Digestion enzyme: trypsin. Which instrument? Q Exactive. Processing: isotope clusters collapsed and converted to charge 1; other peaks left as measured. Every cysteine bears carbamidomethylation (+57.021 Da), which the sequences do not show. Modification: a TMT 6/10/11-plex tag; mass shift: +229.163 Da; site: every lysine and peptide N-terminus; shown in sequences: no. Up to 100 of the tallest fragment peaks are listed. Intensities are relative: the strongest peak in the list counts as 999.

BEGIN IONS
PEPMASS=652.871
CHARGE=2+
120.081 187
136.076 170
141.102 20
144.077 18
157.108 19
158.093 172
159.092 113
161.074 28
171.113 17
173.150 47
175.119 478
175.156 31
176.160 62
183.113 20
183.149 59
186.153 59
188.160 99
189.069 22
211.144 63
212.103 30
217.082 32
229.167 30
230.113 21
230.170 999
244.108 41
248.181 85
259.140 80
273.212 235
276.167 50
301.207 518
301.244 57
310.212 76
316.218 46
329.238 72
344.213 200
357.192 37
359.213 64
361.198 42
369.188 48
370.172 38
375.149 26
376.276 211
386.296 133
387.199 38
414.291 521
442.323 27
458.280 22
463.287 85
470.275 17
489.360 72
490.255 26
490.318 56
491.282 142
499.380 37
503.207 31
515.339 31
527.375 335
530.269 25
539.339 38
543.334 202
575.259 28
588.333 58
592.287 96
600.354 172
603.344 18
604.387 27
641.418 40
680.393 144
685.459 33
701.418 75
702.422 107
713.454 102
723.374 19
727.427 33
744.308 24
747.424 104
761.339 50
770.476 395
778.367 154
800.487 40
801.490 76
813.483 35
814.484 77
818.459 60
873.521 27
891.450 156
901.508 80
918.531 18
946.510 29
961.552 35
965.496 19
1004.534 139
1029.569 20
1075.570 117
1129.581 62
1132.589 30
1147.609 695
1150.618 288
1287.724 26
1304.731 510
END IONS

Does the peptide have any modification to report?
Modifications to report: none.

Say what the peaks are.
y1-H2O = 157.108 | y1-NH3 = 158.093 | immonium W = 159.092 | y1 = 175.119 | tag ion = 230.170 | y2-NH3 = 259.140 | a1 = 273.212 | y2 = 276.167 | b1 = 301.207 | IWG internal = 357.192 | WGM internal = 375.149 | a2 = 386.296 | y3-NH3 = 387.199 | b2 = 414.291 | IIWG internal = 470.275 | a3 = 499.380 | WGMQ internal = 503.207 | b3 = 527.375 | y5-NH3 = 575.259 | y5 = 592.287 | a4 = 685.459 | b4 = 713.454 | y6-NH3 = 761.339 | b5 = 770.476 | y6 = 778.367 | a6 = 873.521 | y7 = 891.450 | b6 = 901.508 | y8 = 1004.534 | b7 = 1029.569 | p = 1304.731

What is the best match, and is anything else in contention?
1. AIIWGMQTR, almost certain

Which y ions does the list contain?
y1, y2, y5, y6, y7 and y8.